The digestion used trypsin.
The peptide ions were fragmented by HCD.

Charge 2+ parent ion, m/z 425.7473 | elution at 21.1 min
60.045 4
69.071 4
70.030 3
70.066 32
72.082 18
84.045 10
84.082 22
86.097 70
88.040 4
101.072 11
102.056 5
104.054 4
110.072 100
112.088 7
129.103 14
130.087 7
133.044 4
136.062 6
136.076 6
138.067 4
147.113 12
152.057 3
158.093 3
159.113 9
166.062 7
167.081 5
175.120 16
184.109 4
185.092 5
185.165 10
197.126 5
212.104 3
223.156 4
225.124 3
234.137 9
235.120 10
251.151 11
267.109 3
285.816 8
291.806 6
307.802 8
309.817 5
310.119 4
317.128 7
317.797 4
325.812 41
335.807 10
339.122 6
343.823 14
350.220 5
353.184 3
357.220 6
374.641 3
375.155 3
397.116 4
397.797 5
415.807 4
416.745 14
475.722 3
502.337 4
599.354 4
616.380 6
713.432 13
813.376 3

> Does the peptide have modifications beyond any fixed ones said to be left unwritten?
No modifications to list.

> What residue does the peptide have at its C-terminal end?
Residue: arginine (R).

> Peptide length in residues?
Its length is 7 residues.

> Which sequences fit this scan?
HPNTLLR
Est. probability: 98%

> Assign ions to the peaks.
110.072 [immonium H]; 86.097 [immonium L/I]; 70.066 [immonium P]; 175.120 [y1]; 416.745 [p-H2O²⁺]; 713.432 [y6]; 235.120 [b2]; 112.088 [immonium R-NH3]; 357.220 [y6²⁺]; 616.380 [y5]; 599.354 [y5-NH3]; 184.109 [internal PN-CO]; 502.337 [y4]; 212.104 [internal PN]; 158.093 [y1-NH3]

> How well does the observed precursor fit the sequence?
The mass error is -2.4 ppm, as the calculated m/z is 425.7483.

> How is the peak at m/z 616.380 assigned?
The signal at m/z 616.380 is annotated y5: the last 5 residues (NTLLR), charge 1+.

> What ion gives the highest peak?
The peak at m/z 110.072 is the ion immonium H, which here means the immonium ion of histidine.

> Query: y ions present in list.
y1, y4, y5 and y6.